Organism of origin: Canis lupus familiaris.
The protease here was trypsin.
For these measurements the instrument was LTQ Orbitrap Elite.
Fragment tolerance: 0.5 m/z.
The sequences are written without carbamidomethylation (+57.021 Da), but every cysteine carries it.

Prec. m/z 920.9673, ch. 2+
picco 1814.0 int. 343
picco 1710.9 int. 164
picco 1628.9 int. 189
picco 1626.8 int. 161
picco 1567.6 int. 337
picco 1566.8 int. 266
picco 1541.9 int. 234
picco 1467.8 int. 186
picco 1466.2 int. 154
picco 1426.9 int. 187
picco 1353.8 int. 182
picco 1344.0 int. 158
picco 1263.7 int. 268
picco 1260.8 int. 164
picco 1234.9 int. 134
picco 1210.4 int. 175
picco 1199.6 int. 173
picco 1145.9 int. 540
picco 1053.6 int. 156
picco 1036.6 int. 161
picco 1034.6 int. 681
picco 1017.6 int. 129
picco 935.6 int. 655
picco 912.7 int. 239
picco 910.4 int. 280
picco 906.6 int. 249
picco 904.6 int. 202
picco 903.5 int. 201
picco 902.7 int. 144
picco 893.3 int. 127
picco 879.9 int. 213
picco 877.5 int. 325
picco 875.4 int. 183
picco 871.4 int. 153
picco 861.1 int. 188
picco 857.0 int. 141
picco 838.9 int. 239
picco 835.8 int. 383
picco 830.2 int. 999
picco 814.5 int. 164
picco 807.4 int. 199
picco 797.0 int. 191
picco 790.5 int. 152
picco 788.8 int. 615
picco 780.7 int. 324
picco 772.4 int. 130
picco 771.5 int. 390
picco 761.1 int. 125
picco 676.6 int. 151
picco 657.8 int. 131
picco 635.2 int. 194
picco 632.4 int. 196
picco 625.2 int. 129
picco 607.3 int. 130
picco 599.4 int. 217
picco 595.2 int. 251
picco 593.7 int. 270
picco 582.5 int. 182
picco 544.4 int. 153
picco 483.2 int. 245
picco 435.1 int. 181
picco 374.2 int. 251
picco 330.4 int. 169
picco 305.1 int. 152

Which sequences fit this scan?
VLSDYTQVFYNHVQK
Reliability: 99%

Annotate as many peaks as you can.
y(3) = 374.2 | y(5)-H2O = 607.3 | y(10)++ = 632.4 | y(12)++ or y(6)-NH3 = 771.5 | b(7)-NH3 = 790.5 | b(7) = 807.4 | b(8) = 906.6 | y(7) = 935.6 | y(8)-NH3 = 1017.6 | y(8) = 1034.6 | b(9)-NH3 = 1036.6 | b(9) = 1053.6 | b(10)-NH3 = 1199.6 | y(10) = 1263.7 | y(11) = 1426.9 | b(12) = 1467.8 | y(12) = 1541.9 | b(13) = 1566.8 | y(13) = 1628.9

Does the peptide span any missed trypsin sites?
No.

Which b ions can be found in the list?
b7, b8, b9, b12 and b13.

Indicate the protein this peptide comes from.
Sulfotransferase (HS3ST1, A0A8C0M462), residues 151 to 165 (shared; other genes: 1).

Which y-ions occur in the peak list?
y3, y7, y8, y10, y11, y12 and y13.